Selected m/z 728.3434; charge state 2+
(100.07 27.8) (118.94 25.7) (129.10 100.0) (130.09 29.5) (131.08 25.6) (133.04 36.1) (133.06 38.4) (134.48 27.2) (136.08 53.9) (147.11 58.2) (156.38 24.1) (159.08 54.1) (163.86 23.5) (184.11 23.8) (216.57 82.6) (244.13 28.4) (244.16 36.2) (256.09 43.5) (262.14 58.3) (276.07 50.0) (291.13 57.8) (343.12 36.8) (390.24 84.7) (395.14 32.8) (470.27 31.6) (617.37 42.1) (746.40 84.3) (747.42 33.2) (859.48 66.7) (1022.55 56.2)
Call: ASDC(cam)YIENIKDK
Probability: 0.99
Formula: C61H98N16O23S; Explained intensity: 63%; Bond coverage: 8 of 11; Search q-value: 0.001; Protein: Peptidase S59 domain-containing protein (H312_02970, A0A059EY34); Observed mass: 1454.672 Da; Residues the ladder does not order: A1-S2, D3-C4, N8-I9
Labelled peaks:
- y1-H2O, 129.10
- y1-NH3, 130.09
- a2, 131.08
- Imm-C(cam), 133.04
- Imm-Y, 136.08
- y1, 147.11
- b2, 159.08
- y2-H2O, 244.13
- b3-H2O, 256.09
- y2, 262.14
- int. DC(cam), 276.07
- y3, 390.24
- y5, 617.37
- y6, 746.40
- y7, 859.48
- y8, 1022.55

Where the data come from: The biological source of the sample is Anncaliia algerae. Experimental condition: material: purified polar tubes from germinated spores; extract: 2.5% SDS extract. Digestion of the proteins employed trypsin. The measurements used Q Exactive HF as the mass spectrometer and HCD for fragmentation.